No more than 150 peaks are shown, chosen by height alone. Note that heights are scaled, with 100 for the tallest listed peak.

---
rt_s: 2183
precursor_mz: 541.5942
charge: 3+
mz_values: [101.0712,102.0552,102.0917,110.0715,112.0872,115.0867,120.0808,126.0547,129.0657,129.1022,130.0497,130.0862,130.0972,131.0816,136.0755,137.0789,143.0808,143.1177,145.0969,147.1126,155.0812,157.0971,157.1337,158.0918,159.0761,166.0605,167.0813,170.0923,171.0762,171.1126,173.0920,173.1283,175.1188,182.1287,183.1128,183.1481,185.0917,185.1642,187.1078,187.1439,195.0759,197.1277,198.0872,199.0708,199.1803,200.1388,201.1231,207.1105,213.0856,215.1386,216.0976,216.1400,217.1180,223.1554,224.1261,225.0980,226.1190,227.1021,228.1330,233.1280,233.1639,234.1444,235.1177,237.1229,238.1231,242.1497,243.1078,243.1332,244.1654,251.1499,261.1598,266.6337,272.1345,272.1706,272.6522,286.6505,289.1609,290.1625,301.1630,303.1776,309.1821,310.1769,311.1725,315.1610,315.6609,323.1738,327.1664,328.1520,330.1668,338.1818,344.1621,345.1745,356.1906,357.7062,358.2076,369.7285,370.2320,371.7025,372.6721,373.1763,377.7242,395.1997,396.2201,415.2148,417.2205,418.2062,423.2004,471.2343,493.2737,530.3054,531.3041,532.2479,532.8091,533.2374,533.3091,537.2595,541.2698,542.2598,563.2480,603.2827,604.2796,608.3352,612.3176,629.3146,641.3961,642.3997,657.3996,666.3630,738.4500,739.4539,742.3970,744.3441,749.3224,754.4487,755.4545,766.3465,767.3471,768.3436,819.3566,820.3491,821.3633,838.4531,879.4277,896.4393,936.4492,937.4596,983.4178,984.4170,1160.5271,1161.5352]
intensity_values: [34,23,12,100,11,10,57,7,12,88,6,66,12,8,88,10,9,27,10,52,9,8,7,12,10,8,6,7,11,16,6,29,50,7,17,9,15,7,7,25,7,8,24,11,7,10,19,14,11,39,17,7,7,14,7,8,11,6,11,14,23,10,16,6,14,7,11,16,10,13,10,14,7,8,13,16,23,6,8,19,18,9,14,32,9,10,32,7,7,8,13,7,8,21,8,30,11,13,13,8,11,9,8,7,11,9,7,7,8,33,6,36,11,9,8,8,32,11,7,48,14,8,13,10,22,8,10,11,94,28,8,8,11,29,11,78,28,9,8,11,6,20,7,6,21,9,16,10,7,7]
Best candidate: DPHISHGIYANENR
Confidence in the match: very strong
Lower-ranked matches: none
PTMs: none
Theoretical neutral mass: 1621.7597 Da
Share of listed intensity explained: 29%
Bond coverage: 11 of 13
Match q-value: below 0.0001
Measured neutral mass: 1621.761 Da
Order not shown by the fragments: D1-P2, H3-I4
Peak labels:
y1 175.1188
y2 289.1609
y3 418.2062
y4 532.2479
y5 603.2827
y6 766.3465
y7 879.4277
y8 936.4492
y9++ 537.2595
y10 1160.5271
b2 213.0856
b6++ 344.1621
b7 744.3441
b7++ 372.6721
y1-NH3 158.0918
y2-NH3 272.1345
y6-NH3 749.3224
b2-H2O 195.0759
b5-H2O++ 266.6337
a2 185.0917
internal HIS 338.1818
internal ISHG 395.1997
internal HGIY 471.2343
internal PHISHG 629.3146
imm(E) 102.0552
imm(H) 110.0715
imm(R-NH3) 112.0872
imm(Y) 136.0755
imm(Y) isotope 137.0789
y2 isotope 290.1625
b7++ isotope 373.1763
y6 isotope 767.3471
y6 2nd isotope 768.3436
y8 isotope 937.4596
y10 isotope 1161.5352

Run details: The sample material stems from Drosophila melanogaster. Cleavage enzyme: trypsin. These are HCD spectra acquired on Q Exactive.